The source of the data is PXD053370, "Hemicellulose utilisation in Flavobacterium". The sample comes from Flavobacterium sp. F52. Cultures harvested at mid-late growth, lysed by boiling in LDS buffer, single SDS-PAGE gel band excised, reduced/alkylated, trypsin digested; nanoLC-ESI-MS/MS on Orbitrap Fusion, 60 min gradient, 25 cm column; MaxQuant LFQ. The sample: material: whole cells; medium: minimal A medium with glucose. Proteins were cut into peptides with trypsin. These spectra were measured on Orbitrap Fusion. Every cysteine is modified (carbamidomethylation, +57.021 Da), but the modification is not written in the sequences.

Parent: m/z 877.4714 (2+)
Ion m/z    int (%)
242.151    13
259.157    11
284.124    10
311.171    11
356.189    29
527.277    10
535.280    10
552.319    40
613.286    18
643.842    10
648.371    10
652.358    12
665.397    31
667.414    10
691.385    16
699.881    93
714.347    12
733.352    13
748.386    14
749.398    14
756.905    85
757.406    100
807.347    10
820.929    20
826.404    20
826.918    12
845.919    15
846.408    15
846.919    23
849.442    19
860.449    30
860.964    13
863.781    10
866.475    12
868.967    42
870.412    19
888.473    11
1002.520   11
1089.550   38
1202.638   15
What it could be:
#1 IQNPVISNEDLDKIR, 0.99
Modifications: none
Elemental formula: C75H128N22O26
Theoretical neutral mass: 1752.9370 Da
Intensity explained: 66%
Backbone bonds with an ion: 7 of 14
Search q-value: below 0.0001
Residues the ladder does not order: P4-V5, E9-R15
Fragment ions: y7 = 888.473 | y8 = 1002.520 | y9 = 1089.550 | y10 = 1202.638 | y12 2+ = 699.881 | y13 2+ = 756.905 | y14 2+ = 820.929 | b2 = 242.151 | b3 = 356.189 | b5 = 552.319 | b6 = 665.397 | b8 = 866.475 | y13-NH3 2+ = 748.386 | b5-NH3 = 535.280 | b6-NH3 = 648.371 | b8-NH3 = 849.442 | parent-NH3 2+ = 868.967 | NPV internal = 311.171 | y13 2+ isotope = 757.406